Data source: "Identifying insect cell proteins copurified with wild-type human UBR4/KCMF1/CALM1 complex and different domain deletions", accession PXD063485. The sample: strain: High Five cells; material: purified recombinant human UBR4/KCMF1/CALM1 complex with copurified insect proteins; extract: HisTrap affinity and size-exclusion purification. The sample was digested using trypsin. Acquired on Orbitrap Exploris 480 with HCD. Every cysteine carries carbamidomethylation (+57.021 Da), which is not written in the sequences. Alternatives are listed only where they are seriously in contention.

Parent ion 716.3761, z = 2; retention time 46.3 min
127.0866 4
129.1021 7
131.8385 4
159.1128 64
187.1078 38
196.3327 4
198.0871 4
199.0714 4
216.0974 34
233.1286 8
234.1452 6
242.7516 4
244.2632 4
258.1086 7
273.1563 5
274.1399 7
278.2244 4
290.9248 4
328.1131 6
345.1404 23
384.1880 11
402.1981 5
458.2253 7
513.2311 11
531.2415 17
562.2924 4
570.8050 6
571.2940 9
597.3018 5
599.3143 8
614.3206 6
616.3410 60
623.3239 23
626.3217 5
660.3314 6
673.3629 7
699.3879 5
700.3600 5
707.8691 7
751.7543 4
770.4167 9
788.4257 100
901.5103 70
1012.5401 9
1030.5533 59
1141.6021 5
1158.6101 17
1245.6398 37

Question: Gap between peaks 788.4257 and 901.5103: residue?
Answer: They sit 113.0846 apart, and that matches leucine or isoleucine (L/I) (residue mass 113.0841).

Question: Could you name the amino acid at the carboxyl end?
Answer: Lysine (K).

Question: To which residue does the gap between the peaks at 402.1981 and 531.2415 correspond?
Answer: Gap 129.0434: glutamate (E), residue mass 129.0426.

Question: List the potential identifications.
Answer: SVSQELATPRESK
Probability correct: 0.99

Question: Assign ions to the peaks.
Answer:
129.1021	y1-H2O
159.1128	a2
187.1078	b2
198.0871	int SQ-H2O
216.0974	int SQ
234.1452	y2
258.1086	int QE
274.1399	b3
345.1404	int SQE
384.1880	b4-H2O
402.1981	b4
458.2253	int SQEL
513.2311	b5-H2O
531.2415	b5
570.8050	y10-H2O^2
571.2940	y10-NH3^2
599.3143	y5-NH3
614.3206	y11-H2O^2
616.3410	y5
623.3239	y11^2
700.3600	y6-NH3
707.8691	parent-NH3^2
770.4167	y7-H2O
788.4257	y7
901.5103	y8
1012.5401	y9-H2O
1030.5533	y9
1158.6101	y10
1245.6398	y11

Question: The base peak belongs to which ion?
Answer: The m/z 788.4257 peak is y7, meaning the last 7 residues (ATPRESK), charge 1+.

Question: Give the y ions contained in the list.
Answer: y2, y5, y7, y8, y9, y10 and y11.

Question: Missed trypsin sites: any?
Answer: Missed cleavages: 1; C-terminal to R10.

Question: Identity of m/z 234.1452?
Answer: m/z: 234.1452 | Ion: y2 | Description: the last 2 residues (SK), charge 1+